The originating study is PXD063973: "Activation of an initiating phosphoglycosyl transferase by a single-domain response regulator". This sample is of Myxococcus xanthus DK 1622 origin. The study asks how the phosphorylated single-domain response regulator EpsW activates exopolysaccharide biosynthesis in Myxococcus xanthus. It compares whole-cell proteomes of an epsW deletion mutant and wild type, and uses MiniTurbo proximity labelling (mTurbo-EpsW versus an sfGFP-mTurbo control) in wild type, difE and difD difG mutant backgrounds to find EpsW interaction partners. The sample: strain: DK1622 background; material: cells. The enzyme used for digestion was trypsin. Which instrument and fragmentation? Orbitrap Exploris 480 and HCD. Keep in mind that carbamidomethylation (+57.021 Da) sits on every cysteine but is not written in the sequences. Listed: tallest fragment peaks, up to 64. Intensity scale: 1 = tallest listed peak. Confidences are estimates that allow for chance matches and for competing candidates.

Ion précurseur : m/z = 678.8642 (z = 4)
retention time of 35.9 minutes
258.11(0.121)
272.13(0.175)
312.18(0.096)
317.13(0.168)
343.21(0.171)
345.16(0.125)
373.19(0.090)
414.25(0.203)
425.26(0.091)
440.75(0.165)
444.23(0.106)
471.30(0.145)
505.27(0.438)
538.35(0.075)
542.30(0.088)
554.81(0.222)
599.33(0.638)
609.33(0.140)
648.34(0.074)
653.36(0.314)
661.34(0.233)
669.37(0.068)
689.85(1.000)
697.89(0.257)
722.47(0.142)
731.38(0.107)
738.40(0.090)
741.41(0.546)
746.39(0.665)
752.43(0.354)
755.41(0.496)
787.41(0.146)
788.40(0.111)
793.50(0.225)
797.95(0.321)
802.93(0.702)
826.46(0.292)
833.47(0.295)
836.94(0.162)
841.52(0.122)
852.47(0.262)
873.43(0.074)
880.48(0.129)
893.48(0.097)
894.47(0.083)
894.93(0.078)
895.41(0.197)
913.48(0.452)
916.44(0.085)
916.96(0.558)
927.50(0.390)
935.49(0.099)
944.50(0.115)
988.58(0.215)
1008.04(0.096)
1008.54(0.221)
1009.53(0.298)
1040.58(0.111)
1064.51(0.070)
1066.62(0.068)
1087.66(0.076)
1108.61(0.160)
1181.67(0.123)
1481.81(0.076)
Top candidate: none found